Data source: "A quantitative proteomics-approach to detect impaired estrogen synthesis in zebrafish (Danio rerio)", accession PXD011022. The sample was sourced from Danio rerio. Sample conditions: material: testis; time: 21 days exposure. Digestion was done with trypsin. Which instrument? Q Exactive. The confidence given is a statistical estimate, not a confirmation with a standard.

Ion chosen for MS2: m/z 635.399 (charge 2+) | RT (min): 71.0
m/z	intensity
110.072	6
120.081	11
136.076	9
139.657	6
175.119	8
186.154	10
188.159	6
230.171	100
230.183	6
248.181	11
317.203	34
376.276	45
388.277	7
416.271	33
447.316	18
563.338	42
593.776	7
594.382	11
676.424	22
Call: [TMT6plex]-SVFIFAK[TMT6plex]
Reliability: 99%
Close rivals: n/a
PTMs: a TMT 6/10/11-plex tag on the N-terminus and a TMT 6/10/11-plex tag on K7
Explained intensity: 82%
Cleavages seen: 6 of 6
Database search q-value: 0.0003
Protein match: glutathione transferase (gstt1a, E7EZ94)
Protein's organism: Danio rerio
Peak identities: 120.08 Imm-F | 230.17 cleaved tag | 317.20 b1 | 376.28 y1 | 388.28 a2 | 416.27 b2 | 447.32 y2 | 563.34 b3 | 594.38 y3 | 676.42 b4